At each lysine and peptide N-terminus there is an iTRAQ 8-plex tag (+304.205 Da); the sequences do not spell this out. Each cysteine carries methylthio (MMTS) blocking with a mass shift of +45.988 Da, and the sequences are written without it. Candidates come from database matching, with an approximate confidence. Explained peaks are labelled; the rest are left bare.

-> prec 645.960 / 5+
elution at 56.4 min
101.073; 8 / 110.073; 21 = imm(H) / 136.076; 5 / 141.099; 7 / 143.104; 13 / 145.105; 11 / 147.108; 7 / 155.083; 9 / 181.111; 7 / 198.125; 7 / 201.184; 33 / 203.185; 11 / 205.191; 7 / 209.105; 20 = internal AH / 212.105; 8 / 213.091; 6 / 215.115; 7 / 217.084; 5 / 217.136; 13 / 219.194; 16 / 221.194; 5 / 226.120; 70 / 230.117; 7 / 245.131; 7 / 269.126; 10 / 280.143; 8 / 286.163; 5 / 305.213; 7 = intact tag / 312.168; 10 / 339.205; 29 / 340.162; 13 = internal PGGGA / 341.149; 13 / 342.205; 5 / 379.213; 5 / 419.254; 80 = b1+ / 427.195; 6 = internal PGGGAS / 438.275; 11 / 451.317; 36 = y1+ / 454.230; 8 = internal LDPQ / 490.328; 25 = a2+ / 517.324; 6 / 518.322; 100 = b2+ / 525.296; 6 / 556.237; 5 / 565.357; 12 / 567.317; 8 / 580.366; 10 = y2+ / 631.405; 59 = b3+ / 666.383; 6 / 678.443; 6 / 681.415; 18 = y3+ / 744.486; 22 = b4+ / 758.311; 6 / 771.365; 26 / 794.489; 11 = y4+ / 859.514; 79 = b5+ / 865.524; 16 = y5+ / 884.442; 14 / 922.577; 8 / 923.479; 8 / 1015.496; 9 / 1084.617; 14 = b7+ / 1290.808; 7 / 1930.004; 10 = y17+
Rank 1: NVLLDPQLVPGGGASEMAVAHALTEK (probable)
Theoretical neutral mass: 3224.7689 Da
Matched intensity: 53%
Cleavages seen: 12 of 25
Taxon: Homo sapiens
Stretches of unproven order: P6-Q7, L8-V9, P10-H21

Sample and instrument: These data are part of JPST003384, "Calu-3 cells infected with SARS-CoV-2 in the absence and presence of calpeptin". Derived from Homo sapiens. Conditions of this sample: strain: Calu-3; material: cells. Protease: trypsin. Spectra were acquired on TripleTOF 5600.